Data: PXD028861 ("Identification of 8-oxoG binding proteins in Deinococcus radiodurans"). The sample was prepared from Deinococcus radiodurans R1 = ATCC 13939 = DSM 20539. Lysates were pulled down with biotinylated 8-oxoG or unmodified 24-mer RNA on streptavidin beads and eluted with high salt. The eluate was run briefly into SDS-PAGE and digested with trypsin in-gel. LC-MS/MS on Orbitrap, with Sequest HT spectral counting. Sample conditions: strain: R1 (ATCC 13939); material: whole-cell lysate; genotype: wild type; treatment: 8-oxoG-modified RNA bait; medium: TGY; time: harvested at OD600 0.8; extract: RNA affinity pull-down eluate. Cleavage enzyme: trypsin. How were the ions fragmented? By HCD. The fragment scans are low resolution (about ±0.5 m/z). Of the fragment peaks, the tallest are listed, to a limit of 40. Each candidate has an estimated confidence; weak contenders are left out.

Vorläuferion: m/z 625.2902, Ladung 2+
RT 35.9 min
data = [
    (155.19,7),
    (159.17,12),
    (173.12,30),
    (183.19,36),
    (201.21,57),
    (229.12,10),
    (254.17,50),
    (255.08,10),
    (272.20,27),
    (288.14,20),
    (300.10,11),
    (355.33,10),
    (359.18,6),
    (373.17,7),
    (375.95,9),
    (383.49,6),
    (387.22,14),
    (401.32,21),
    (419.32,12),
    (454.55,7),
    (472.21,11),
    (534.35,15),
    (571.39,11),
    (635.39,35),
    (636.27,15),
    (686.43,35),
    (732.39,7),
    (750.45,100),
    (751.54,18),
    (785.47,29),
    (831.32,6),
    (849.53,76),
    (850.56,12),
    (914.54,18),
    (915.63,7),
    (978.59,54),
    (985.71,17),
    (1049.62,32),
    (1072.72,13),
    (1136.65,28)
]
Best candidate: LSAEVDTDM[Oxidation]PR (prob. 0.90) / LSAEVDTDMP[Oxidation]R (prob. 0.05)
The doubt is over which residue is modified.
Formula: C50H84N14O21S | Cleavages seen: 8 of 10 | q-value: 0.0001 | Source protein: Phage holin family protein (DR_0863, Q9RW06) | Species: Deinococcus radiodurans | Precursor neutral mass: 1248.566 Da | Stretches of unproven order: M9-R11
Fragment matches (first sequence): 419.32 -> y3, 534.35 -> y4, 635.39 -> y5, 750.45 -> y6, 375.95 -> y6^2, 849.53 -> y7, 978.59 -> y8, 1049.62 -> y9, 1136.65 -> y10, 201.21 -> b2, 401.32 -> b4, 732.39 -> y6-H2O, 183.19 -> b2-H2O, 383.49 -> b4-H2O, 173.12 -> a2, 373.17 -> a4, 254.17 -> b3-H2O or y2-H2O, 272.20 -> y2 or b3, 636.27 -> y5 iso1, 751.54 -> y6 iso1, 850.56 -> y7 iso1